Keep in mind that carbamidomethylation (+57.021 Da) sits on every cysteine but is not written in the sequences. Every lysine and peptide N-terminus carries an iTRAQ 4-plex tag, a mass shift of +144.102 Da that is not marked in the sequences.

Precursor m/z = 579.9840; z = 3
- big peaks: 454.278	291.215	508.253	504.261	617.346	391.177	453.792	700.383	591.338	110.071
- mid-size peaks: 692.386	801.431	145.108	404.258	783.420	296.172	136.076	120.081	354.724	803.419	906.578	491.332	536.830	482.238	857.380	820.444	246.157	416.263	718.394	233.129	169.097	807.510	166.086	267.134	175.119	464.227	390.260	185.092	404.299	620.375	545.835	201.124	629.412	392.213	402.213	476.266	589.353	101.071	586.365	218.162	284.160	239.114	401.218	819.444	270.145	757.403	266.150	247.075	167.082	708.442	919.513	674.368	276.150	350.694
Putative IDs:
1. MDLLTTVQTHYK (near certain)
Modifications: only the fixed ones
Theoretical neutral mass: 1736.9375 Da
Precursor mass error: -4.2 ppm
Share of listed intensity explained: 56%
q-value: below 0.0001
From protein: Stabilizer of axonemal microtubules 1 (Saxo1, B1AXP3)
Location: 303-314
Species: Mus musculus
Observed mass: 1736.930 Da
Peak labels:
- 101.071: imm Q
- 110.071: imm H
- 136.076: imm Y
- 145.108: intact tag
- 201.124: int TV
- 239.114: int TH
- 276.150: b1
- 291.215: y1
- 296.172: y3^2+
- 391.177: b2
- 402.213: y5-NH3^2+
- 454.278: y2
- 476.266: a3
- 504.261: b3
- 589.353: a4
- 591.338: y3
- 617.346: b4
- 674.368: y4-H2O
- 692.386: y4
- 700.383: b5-H2O
- 718.394: b5
- 801.431: b6-H2O
- 803.419: y5-NH3
- 819.444: b6
- 820.444: y5
- 919.513: y6

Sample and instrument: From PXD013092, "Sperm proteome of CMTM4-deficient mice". This one is from Mus musculus. Conditions of this sample: material: sperm; itraq mix: Cmtm4 knockout and wild type. Enzyme: trypsin. Data acquired on Q Exactive.